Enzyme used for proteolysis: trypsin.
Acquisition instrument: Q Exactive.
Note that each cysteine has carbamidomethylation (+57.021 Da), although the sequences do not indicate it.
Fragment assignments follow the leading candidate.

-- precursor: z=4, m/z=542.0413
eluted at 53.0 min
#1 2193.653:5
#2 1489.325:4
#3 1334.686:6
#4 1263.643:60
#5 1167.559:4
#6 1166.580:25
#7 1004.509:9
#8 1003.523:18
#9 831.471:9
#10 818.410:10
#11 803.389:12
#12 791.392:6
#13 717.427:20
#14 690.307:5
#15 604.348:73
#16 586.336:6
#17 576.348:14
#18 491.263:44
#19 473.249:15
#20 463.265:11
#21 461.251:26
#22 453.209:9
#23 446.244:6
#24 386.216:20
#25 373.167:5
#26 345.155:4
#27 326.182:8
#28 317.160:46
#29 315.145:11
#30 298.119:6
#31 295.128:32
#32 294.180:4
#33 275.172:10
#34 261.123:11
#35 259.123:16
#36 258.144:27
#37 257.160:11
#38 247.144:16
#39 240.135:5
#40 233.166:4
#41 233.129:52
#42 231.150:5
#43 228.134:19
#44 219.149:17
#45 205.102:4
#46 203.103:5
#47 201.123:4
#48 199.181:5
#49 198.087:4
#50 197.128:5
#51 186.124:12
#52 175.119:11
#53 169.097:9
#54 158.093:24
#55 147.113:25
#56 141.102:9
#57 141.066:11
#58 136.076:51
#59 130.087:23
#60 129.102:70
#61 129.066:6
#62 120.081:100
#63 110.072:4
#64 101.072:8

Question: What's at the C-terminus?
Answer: Lysine [K].

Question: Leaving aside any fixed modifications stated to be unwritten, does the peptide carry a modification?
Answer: None to report.

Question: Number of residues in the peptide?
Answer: Peptide length = 19 residues.

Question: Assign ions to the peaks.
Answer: 120.081 is immonium F; 604.348 is b6; 129.102 is y1-H2O; 1263.643 is y10; 233.129 is internal-PY-CO; 136.076 is immonium Y; 491.263 is b5; 258.144 is y2-NH3; 461.251 is y3; 147.113 is y1; 1166.580 is y9; 130.087 is y1-NH3; 717.427 is b7; 228.134 is internal-LN; 1003.523 is y8; 473.249 is b5-H2O; 576.348 is a6; 186.124 is b2; 463.265 is a5; 261.123 is internal-PY; 315.145 is internal-WQ; 257.160 is y2-H2O; 275.172 is y2; 818.410 is y6; 831.471 is b8; 169.097 is b2-NH3; 326.182 is b4-H2O; 101.072 is immonium Q; 1334.686 is y11; 446.244 is internal-PYGK; 586.336 is b6-H2O; 690.307 is internal-PYGKDE

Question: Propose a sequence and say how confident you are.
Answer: {"KGGTFLLNAPYGKDEIWQK": "near certain, 99%"}